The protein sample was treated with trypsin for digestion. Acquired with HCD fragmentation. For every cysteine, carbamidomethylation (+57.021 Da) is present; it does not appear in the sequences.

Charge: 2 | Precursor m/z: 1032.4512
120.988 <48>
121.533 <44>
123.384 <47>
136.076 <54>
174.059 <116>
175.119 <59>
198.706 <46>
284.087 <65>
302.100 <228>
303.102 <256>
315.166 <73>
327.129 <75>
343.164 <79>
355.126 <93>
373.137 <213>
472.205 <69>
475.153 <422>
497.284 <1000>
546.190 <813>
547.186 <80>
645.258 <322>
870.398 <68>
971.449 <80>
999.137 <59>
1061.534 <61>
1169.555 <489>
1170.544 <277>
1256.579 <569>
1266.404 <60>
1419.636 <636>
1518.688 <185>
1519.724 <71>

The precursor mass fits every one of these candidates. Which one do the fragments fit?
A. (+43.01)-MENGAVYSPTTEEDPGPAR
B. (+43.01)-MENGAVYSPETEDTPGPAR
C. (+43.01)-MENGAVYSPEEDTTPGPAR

Answer: A

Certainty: 90%
Peak labels: 136.076 [Imm-Y]; 175.119 [y1]; 475.153 [b4]; 497.284 [y5]; 546.190 [b5]; 645.258 [b6]; 870.398 [y8]; 971.449 [y9]; 1169.555 [y11]; 1256.579 [y12]; 1419.636 [y13]; 1518.688 [y14]